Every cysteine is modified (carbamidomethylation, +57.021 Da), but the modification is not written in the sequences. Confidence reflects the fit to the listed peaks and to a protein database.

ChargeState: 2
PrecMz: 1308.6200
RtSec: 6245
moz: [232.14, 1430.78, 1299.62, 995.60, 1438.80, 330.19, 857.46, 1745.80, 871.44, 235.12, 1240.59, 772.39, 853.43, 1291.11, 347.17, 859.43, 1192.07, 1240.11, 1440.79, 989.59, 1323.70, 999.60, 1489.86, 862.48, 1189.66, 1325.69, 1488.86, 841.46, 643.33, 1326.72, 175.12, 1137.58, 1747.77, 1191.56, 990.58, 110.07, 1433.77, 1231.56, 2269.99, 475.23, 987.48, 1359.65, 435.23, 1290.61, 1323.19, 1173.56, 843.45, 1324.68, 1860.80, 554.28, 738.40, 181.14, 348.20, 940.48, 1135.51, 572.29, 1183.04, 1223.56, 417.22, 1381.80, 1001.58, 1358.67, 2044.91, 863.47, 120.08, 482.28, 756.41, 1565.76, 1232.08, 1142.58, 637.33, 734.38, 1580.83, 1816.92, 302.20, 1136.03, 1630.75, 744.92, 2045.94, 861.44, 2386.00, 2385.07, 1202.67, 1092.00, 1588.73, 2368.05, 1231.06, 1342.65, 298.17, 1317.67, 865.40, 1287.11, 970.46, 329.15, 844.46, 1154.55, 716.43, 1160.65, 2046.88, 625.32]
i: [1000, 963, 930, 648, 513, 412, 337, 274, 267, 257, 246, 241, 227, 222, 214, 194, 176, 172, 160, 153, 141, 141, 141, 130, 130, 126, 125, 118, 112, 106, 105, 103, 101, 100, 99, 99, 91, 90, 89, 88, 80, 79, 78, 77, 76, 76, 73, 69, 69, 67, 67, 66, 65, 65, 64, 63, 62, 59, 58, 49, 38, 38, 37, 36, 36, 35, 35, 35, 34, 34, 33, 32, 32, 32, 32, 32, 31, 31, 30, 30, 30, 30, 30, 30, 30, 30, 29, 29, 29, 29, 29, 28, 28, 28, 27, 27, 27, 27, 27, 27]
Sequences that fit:
1. HPISHAIDGTNNWWQSPSIQN[+0.9840]GR, 0.99
Mods: deamidation on N21
Chemical formula: C114H166N36O36
Calculated mass: 2615.2265 Da
Precursor mass error: -0.4 ppm
Share of listed intensity explained: 51%
Backbone bonds with an ion: 17 of 22
Order not fixed by the main ion series: G9-N12, P17-I19
Matched peaks:
110.07,immonium H
175.12,y1
232.14,y2
235.12,b2
298.17,int. PIS
329.15,y3-H2O
330.19,b3-H2O
347.17,y3
348.20,b3
417.22,b4-H2O
435.23,b4
475.23,y4
554.28,b5-H2O
572.29,b5
625.32,b6-H2O
643.33,b6
738.40,b7-H2O
756.41,b7
772.39,y7
843.45,a8
853.43,b8-H2O
859.43,y8
871.44,b8
970.46,y9-NH3
987.48,y9
1173.56,y10
1183.04,y21-NH3 2+
1191.56,y21 2+
1192.07,y21 2+ M+1
1231.06,y22-H2O 2+
1231.56,y22-NH3 2+
1240.11,y22 2+
1240.59,b12-NH3
1299.62,precursor-H2O 2+
1359.65,y11
1745.80,y15
1860.80,y16
2044.91,y18
2368.05,b21-NH3
2385.07,b21

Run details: Species sampled: Homo sapiens. Experimental condition: material: cultured cells; method: SILAC triplex (light, medium, heavy), Q Exactive HCD DDA; mixed cell types: embryonic stem cells, embryonic stem cell-derived MSC, bone marrow-derived MSC; extract: chromatin-bound protein fraction; fraction: 5. Peptides were generated by digestion with trypsin. Fragmentation technique: HCD.